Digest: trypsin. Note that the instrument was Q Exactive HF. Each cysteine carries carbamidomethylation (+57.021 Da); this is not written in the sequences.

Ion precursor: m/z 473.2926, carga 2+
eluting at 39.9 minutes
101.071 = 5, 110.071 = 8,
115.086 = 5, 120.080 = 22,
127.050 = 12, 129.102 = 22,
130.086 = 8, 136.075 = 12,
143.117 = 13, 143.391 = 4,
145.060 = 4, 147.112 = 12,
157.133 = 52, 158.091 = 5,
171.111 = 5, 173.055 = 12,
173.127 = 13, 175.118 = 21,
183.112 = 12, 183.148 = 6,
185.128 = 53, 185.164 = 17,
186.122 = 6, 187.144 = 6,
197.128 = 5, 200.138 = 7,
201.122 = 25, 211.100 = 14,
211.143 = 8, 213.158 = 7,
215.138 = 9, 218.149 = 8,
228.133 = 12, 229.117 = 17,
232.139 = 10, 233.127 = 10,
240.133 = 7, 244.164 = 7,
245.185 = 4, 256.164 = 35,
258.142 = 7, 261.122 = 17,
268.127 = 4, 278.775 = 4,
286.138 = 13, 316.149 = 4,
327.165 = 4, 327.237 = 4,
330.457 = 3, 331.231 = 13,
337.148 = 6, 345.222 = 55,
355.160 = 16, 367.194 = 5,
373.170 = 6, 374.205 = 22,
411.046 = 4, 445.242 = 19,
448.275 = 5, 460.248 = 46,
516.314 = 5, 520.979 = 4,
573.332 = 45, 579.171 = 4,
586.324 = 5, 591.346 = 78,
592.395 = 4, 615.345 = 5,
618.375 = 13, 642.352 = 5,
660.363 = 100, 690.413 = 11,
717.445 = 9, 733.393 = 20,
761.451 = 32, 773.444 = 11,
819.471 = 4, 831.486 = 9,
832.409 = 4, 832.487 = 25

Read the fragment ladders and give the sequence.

Converting the precursor at m/z 473.2926 (2+) to neutral mass gives 944.571 Da.

Here is the y series, read from the C-terminus and starting from water plus a proton (19.018):
y1 147.112: +128.094 = K
y2 218.149: +71.037 = A
y3 331.231: +113.082 = L/I
y5 591.346: +260.115 = perhaps L/I + M(+15.99), or P + Y (order unknown)
y6 690.413: +99.067 = V
y7 761.451: +71.038 = A
y8 832.487: +71.036 = A
Step from the final y ion to the whole peptide (MH+): 113.09 = L/I

The b series goes from the N-terminus, and its starting value is a proton (1.007):
b2 185.128: +184.121 = perhaps A + L/I (order unknown)
b3 256.164: +71.036 = A
b? 615.345: +359.181 = an open gap
Subtracting water and the last b ion from MH+: 312.22 = an open gap

From these steps alone: LAAV[260.115 Da]LAK. Each L may be isoleucine.

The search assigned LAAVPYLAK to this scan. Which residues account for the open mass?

260.115: PY, 260.116 by calculation
Total: 944.570 Da calculated, 944.571 Da from the precursor.

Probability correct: 99%
Identified fragments:
129.102 → y1-18
130.086 → y1-17
136.075 → Imm-Y
147.112 → y1
157.133 → a2
185.128 → b2
200.138 → y2-18
201.122 → y2-17
218.149 → y2
256.164 → b3
331.231 → y3
374.205 → internal PYL
445.242 → internal PYLA
591.346 → y5
615.345 → b6
690.413 → y6
761.451 → y7
832.487 → y8
Further peaks fit a co-eluting peptide: GDLSIDIGR (2+), giving b2 173.055, y1 175.118, y2 232.139, b3 286.138, y3 345.222, b4 373.170, y4 460.248, y5 573.332, y6 660.363, y7 773.444